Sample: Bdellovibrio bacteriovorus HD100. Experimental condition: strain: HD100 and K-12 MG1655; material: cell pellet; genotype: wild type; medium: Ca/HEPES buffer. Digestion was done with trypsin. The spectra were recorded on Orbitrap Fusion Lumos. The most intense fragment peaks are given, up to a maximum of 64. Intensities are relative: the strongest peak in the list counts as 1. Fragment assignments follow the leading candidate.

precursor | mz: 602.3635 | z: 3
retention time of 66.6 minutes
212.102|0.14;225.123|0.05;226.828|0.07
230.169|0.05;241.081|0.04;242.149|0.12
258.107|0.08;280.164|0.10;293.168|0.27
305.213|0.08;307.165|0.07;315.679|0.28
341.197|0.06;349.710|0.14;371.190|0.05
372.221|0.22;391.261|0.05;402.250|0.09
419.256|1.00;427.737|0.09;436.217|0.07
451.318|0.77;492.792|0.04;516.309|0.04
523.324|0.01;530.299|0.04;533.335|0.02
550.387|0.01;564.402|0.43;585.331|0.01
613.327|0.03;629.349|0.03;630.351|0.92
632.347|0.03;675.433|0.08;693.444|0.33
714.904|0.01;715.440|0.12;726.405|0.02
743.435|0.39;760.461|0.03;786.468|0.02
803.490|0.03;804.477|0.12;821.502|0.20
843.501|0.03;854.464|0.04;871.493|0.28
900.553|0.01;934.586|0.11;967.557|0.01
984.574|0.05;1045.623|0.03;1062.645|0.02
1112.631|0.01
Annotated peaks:
mz,ion
451.318,y1
564.402,y2
693.444,y3
821.502,y4
934.586,y5
1062.645,y6
419.256,b1
516.309,b2
630.351,b3
743.435,b4
871.493,b5
984.574,b6
1112.631,b7
675.433,y3-H2O
803.490,y4-H2O
804.477,y4-NH3
402.250,y4-H2O²⁺
1045.623,y6-NH3
613.327,b3-NH3
726.405,b4-NH3
854.464,b5-NH3
967.557,b6-NH3
391.261,a1
715.440,a4
843.501,a5
212.102,int. PN
242.149,int. IQ
258.107,int. QE
371.190,int. LQE
305.213,intact tag
Likeliest peptide: [+304.2071]-NPNIQLQELK[+304.2071]
Reliability: secure, 99%
Modifications: a TMTpro tag on the N-terminus and a TMTpro tag on K10 | Mass error: -0.9 ppm | From protein: Phospholipase D family protein (Bd1516, Q6MMV7) | Neutral mass: 1804.069 Da